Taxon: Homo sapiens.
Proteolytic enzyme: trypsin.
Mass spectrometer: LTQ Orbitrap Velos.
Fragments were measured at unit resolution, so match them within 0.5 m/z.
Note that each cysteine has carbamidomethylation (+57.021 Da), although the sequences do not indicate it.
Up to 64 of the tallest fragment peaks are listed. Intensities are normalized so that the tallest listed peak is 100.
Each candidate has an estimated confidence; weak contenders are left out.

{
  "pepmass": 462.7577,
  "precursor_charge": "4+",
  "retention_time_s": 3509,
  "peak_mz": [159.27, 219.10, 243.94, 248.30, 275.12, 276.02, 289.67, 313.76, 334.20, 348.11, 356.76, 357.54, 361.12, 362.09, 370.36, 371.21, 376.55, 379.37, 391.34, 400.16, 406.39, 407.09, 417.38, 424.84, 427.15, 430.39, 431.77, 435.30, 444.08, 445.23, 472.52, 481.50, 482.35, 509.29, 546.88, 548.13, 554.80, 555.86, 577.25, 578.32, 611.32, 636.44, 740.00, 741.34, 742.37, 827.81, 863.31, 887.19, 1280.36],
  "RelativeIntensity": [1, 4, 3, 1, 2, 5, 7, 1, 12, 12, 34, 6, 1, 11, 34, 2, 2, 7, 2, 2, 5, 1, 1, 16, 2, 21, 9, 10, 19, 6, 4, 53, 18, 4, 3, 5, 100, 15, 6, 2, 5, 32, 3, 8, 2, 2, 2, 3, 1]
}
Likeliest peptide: SRFWYFVSQLKKMK
Probability correct: 99%
Modified residues: none
Backbone bonds with an ion: 6 of 13
Source protein: Large ribosomal subunit protein eL20 (RPL18A, Q02543)
Species: Homo sapiens
Order taken from the database: S1-R2, F3-W4, S8-K11, K12-K14
Fragment annotation:
y3 406.39
y7^2+ 431.77
y8^2+ 481.50
y9^2+ 554.80
y9^3+ 370.36
y10^2+ 636.44
y10^3+ 424.84
b2 243.94
b4 577.25
b6^2+ 444.08
y8-H2O^2+ 472.52
b6-H2O^2+ 435.30
b4 isotope 578.32